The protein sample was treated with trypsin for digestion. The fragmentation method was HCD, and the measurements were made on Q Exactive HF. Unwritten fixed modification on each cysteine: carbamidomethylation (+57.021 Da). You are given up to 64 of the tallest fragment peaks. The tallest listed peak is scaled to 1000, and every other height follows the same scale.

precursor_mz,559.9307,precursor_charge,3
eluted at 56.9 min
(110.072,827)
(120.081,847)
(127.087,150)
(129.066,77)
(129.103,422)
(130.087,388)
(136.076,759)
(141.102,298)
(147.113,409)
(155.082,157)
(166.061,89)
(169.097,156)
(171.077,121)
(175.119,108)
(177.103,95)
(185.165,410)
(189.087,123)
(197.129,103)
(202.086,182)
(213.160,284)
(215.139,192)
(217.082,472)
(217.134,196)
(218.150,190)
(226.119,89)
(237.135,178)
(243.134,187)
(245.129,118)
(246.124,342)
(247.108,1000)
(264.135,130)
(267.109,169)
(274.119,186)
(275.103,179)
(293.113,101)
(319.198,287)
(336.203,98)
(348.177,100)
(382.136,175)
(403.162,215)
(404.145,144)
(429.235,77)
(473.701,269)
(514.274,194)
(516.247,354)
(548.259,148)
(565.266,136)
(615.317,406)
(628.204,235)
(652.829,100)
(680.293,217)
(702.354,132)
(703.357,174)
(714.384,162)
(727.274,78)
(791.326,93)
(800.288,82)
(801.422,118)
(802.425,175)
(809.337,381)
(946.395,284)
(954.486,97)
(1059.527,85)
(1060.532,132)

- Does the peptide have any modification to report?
  No, none to report.

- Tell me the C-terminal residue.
  The residue is lysine (K).

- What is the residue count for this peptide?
  Its length is 14 residues.

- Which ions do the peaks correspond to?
  110.072: H immonium, 136.076: Y immonium, 217.082: DT internal, 129.103: y1-H2O, 185.165: LV-CO internal, 147.113: y1, 615.317: b5-H2O, 130.087: y1-NH3, 809.337: y7, 516.247: b4-H2O, 319.198: y3, 213.160: LV internal, 946.395: y8, 473.701: y8^2, 680.293: y6, 403.162: b3-H2O, 215.139: EL-CO internal, 218.150: y2, 243.134: EL internal, 274.119: b2-H2O, 275.103: b2-NH3, 237.135: VH internal, 382.136: HED internal, 267.109: HE internal, 714.384: b6-H2O, 548.259: b9-H2O^2, 404.145: b3-NH3, 565.266: y5, 264.135: a2, 189.087: DT-CO internal, 293.113: YE internal, 336.203: VVH internal, 791.326: y7-H2O

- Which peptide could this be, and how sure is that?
  QYELVVHEDMDTAK, probability 0.99

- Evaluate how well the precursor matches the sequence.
  Taking 559.9311 as the calculated m/z, the error equals -0.8 ppm.

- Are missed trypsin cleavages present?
  It has none.

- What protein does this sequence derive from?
  NADPH--cytochrome P450 reductase (Por, P37040), residues 244 to 257.

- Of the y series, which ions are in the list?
  y1, y2, y3, y5, y6, y7 and y8.